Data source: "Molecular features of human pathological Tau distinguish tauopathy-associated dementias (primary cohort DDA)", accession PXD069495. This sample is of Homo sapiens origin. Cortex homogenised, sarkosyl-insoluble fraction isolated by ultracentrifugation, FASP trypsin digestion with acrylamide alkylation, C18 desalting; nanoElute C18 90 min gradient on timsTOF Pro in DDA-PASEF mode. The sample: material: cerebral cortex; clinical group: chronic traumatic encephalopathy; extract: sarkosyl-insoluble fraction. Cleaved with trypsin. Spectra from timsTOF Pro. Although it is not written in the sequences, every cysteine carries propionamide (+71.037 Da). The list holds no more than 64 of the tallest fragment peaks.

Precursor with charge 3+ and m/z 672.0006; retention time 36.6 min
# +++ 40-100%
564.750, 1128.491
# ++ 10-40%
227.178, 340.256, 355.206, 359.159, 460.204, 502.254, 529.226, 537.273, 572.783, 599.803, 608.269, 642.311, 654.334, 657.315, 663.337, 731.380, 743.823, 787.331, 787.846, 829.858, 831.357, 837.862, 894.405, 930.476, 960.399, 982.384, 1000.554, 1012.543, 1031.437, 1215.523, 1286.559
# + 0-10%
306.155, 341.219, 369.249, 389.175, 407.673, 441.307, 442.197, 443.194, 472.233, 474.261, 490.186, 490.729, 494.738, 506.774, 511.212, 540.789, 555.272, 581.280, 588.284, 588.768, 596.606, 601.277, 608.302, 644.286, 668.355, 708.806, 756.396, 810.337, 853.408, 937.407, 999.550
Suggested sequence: LIITSAEASPAECCQHAK (confidence 99%)
Modified residues: only the fixed ones; Precursor mass error: +7.0 ppm; Intensity explained: 50%; Backbone bonds with an ion: 12 of 17; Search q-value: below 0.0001; Protein: GTPase-activating protein and VPS9 domain-containing protein 1 (GAPVD1, Q14C86); Protein positions: 58-75
Matched peaks:
mz,ion
227.178,b2
340.256,b3
355.206,y3
407.673,y6-NH3^2
441.307,b4
564.750,y9^2
596.606,y16^3
608.269,y10^2
657.315,y5
743.823,y13^2
787.331,y14^2
831.357,y6
837.862,y15^2
894.405,y16^2
960.399,y7
1031.437,y8
1128.491,y9
1215.523,y10
1286.559,y11